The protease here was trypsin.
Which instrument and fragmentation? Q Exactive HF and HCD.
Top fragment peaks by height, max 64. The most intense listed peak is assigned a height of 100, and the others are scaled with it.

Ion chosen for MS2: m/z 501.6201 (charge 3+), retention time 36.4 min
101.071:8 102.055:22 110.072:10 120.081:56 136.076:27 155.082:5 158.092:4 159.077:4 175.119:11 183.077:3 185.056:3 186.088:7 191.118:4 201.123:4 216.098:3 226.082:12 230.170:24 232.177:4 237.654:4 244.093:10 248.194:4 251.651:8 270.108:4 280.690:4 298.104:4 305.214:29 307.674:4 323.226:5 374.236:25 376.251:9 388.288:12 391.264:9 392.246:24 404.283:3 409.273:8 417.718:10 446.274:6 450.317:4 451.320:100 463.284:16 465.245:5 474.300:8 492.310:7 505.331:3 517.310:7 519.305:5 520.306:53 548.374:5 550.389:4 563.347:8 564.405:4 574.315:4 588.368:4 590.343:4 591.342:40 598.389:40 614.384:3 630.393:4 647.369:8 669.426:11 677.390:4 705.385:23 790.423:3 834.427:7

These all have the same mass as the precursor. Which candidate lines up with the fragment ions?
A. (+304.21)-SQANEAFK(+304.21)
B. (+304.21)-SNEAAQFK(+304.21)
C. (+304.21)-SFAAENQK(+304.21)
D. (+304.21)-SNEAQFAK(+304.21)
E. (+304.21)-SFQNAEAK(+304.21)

Option A. How many b and y ions match? 8 for A, 3 for B, 2 for C, 4 for D and 2 for E.

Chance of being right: 99%
Peak assignments: 451.320 (y1) | 120.081 (immonium F) | 520.306 (b2) | 591.342 (b3) | 598.389 (y2) | 305.214 (intact tag) | 392.246 (b1) | 705.385 (b4) | 102.055 (immonium E) | 226.082 (internal-NE-H2O) | 669.426 (y3) | 244.093 (internal-NE) | 101.071 (immonium Q) | 563.347 (a3) | 834.427 (b5) | 186.088 (internal-AN) | 492.310 (a2) | 574.315 (b3-NH3) | 677.390 (a4) | 158.092 (internal-AN-CO) | 216.098 (internal-NE-CO)